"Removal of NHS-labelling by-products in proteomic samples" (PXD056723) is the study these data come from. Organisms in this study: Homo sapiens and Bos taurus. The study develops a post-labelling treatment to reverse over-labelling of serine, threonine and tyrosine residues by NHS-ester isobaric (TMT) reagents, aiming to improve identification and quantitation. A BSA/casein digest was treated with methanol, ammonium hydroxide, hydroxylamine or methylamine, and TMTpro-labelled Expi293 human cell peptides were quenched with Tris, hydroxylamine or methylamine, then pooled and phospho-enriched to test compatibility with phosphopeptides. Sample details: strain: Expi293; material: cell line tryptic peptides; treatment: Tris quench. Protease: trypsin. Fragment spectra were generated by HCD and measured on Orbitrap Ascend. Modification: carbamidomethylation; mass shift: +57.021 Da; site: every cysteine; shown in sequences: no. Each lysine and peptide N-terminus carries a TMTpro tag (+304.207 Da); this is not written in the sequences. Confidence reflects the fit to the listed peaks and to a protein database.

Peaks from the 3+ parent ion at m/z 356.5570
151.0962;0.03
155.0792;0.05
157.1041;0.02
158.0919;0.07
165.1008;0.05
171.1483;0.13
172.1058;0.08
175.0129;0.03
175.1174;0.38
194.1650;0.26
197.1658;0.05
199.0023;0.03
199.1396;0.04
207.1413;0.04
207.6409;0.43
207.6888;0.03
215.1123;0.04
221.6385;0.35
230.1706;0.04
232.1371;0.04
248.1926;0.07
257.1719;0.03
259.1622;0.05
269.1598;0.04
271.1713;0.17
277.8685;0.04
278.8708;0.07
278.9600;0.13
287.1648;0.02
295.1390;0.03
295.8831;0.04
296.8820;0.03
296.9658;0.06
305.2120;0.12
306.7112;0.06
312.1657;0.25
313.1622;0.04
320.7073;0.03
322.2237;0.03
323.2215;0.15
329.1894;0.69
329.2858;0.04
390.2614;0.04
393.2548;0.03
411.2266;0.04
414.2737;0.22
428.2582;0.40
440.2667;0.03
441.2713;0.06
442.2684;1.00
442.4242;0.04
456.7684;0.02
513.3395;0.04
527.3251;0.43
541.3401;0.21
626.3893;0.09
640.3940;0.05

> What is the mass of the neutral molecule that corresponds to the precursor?
M = (m/z − 1.00728) × 3 = 1066.649 Da.

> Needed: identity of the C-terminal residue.
Arginine, R.

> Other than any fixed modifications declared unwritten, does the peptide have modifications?
No reportable modification.

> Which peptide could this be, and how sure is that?
HVVVPGR
Match confidence: 99%

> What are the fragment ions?
175.1174 = y1+; 232.1371 = y2+; 329.1894 = y3+; 165.1008 = y3++; 428.2582 = y4+; 527.3251 = y5+; 626.3893 = y6+; 442.2684 = b1+; 221.6385 = b1++; 541.3401 = b2+; 271.1713 = b2++; 640.3940 = b3+; 320.7073 = b3++; 158.0919 = y1-NH3+; 215.1123 = y2-NH3+; 312.1657 = y3-NH3+; 411.2266 = y4-NH3+; 414.2737 = a1+; 513.3395 = a2+; 155.0792 = int. PG; 305.2120 = intact tag

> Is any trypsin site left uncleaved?
The peptide contains none.

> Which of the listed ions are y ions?
y1, y2, y3, y4, y5 and y6.

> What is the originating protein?
STAM-binding protein (STAMBP, O95630, Homo sapiens), residues 256 to 262.